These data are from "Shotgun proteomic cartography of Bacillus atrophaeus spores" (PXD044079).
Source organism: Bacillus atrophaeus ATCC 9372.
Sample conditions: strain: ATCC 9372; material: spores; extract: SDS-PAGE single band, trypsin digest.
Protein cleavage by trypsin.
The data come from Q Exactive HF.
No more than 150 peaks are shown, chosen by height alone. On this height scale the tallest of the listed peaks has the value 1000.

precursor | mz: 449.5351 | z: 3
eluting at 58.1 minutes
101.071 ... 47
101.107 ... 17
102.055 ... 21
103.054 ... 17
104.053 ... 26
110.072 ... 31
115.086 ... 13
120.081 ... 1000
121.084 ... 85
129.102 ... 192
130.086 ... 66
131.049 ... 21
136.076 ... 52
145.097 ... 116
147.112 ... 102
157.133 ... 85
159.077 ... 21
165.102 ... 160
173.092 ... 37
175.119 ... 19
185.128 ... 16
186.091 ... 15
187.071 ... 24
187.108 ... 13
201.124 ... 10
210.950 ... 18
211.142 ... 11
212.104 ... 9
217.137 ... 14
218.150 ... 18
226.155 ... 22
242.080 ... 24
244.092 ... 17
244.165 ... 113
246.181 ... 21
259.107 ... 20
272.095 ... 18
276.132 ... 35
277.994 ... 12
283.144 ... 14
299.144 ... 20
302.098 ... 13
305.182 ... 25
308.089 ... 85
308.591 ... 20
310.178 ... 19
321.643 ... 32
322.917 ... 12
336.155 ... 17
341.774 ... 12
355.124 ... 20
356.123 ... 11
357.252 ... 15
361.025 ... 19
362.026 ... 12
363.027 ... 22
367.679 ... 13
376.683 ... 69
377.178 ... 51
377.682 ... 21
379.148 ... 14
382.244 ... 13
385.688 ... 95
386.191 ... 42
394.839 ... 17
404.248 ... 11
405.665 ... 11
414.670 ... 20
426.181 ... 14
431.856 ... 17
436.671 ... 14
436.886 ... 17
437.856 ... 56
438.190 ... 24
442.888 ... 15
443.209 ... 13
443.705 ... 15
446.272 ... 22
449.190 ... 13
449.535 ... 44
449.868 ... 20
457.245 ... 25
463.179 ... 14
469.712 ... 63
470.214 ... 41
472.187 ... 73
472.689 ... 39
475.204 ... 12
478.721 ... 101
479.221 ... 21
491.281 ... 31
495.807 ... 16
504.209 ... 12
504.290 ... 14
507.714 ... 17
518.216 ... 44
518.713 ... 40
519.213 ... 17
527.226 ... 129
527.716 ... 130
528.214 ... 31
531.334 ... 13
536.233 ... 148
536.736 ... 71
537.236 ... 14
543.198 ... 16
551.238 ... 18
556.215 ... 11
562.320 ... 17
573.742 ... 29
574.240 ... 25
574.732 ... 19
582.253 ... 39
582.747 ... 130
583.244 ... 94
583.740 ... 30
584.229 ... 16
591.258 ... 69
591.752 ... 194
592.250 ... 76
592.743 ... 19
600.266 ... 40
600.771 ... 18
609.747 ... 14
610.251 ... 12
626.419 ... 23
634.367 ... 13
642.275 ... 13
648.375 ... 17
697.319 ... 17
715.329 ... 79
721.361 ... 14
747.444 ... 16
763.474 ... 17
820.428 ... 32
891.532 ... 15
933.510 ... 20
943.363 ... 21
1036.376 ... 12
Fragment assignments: no ion series assigned
First choice: no reliable match
Observed mass: 1345.583 Da